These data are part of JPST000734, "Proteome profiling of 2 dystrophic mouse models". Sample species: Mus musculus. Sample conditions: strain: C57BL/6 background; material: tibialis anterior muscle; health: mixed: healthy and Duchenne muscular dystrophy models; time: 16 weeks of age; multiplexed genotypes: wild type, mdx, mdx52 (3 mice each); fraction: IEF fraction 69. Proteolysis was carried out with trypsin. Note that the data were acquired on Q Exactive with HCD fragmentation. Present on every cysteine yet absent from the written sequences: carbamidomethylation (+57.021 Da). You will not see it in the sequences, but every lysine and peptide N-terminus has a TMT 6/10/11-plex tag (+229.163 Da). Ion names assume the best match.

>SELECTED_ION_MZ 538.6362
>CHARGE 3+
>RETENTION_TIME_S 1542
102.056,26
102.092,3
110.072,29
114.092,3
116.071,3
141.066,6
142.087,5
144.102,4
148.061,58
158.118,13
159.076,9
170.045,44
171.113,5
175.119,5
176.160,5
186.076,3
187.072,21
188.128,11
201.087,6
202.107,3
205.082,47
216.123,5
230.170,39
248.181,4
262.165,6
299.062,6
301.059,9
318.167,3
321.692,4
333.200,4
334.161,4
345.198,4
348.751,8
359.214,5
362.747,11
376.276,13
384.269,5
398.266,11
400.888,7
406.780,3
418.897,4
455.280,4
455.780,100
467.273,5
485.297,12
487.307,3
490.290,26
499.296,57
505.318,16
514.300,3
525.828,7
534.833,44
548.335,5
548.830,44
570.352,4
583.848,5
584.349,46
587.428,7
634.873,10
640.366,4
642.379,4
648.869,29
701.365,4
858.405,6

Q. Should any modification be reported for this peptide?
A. The answer is no.

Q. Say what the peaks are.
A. 102.056 = E immonium, 110.072 = H immonium, 148.061 = y1, 171.113 = VA internal, 187.072 = y2-H2O, 201.087 = AE internal, 205.082 = y2, 230.170 = whole tag, 318.167 = y3, 362.747 = b2^2, 398.266 = b3^2, 455.780 = b4^2, 490.290 = b5-H2O^2, 499.296 = b5^2, 548.830 = b6^2, 584.349 = b7^2, 587.428 = b1, 648.869 = b8^2

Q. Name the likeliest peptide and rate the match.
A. KHADSVAELGE (firm, 99%)